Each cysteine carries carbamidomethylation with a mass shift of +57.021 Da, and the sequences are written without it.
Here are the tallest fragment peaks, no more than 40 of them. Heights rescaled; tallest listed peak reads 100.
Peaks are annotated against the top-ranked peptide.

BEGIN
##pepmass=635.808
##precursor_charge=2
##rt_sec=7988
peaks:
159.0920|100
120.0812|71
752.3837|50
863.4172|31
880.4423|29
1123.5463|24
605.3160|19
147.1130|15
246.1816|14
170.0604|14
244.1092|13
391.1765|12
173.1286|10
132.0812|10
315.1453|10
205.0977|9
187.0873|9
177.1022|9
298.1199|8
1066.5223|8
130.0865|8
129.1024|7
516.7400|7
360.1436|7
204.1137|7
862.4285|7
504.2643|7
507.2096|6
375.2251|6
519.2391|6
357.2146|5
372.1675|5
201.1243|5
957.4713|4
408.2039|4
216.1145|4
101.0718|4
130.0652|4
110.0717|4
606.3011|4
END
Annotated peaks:
147.1130 y1
246.1816 y2
375.2251 y3
504.2643 y4
605.3160 y5
752.3837 y6
880.4423 y7
1066.5223 y8
1123.5463 y9
205.0977 b2
391.1765 b3
519.2391 b4
129.1024 y1-H2O
130.0865 y1-NH3
357.2146 y3-H2O
862.4285 y7-H2O
863.4172 y7-NH3
187.0873 b2-H2O
177.1022 a2
216.1145 internal-GW-CO
244.1092 internal-GW
315.1453 internal-WQ
360.1436 internal-TEE
372.1675 internal-GWQ
507.2096 internal-FTEE
101.0718 Q immonium
120.0812 F immonium
159.0920 W immonium
Peptide candidates:
#1 FGWQFTEEVK (prob. 0.99)
PTMs: none
Explained intensity: 86%
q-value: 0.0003
Protein match: Thioredoxin reductase 1, cytoplasmic (TXNRD1, A0A8V0Y695)
Species: Gallus gallus
Measured neutral mass: 1269.601 Da

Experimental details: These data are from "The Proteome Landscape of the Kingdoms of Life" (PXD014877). Recorded for this sample: organism: Gallus gallus; fraction: high-pH fraction 7. The digest was prepared with trypsin. MS/MS on Q Exactive, fragmentation by HCD.